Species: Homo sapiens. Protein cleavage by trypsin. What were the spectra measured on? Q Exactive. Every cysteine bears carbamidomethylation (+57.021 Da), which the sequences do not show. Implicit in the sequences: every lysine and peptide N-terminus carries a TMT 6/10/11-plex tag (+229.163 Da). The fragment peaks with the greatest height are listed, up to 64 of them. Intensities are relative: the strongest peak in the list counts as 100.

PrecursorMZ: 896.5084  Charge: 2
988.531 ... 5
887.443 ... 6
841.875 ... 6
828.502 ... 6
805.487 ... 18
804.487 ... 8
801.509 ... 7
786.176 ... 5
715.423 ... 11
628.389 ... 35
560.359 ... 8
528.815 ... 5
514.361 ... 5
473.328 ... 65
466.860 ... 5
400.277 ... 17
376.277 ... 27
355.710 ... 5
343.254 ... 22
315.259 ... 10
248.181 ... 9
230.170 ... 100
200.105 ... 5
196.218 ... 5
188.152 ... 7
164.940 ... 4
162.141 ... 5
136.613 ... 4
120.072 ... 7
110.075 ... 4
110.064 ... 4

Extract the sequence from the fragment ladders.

A neutral mass of 1791.002 Da follows from the precursor at m/z 896.5084 with charge 2+.

We read the y series from the C-terminus, starting from water plus a proton (19.018):
y1 376.277: +357.259 = K(+229.16)
y2 473.328: +97.051 = P
y3 560.359: +87.031 = S
y5 804.487: +244.128 = a gap that fits F + P, or L/I + M (order open)
Subtract the last y ion from the whole peptide (MH+): 987.52 = an open gap

b series, read from the N-terminus, beginning at a proton (1.007):
b1 343.254: +342.247 = L/I with the terminal +229.16
b2 400.277: +57.023 = G
b4 628.389: +228.112 = a gap that fits D + L/I, or E + V, or M + P (order open)
b5 715.423: +87.034 = S
b6 828.502: +113.079 = L/I
b7 988.531: +160.029 = C(+57.02)

These singly charged ions give only part of the sequence: LG<228.112>SLC<244.128>SPK. L = Leu or Ile.

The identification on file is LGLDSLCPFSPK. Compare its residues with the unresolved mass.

228.112 Da is LD, whose residues add up to 228.111.
244.128 Da is PF, whose residues add up to 244.121.
The peptide's calculated mass is 1791.001 Da.

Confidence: secure, 99%
Identified fragments: cleaved tag = 230.170 | a1 = 315.259 | b1 = 343.254 | y1 = 376.277 | b2 = 400.277 | y2 = 473.328 | y3 = 560.359 | b4 = 628.389 | b5 = 715.423 | y5 = 804.487 | b6 = 828.502 | b7 = 988.531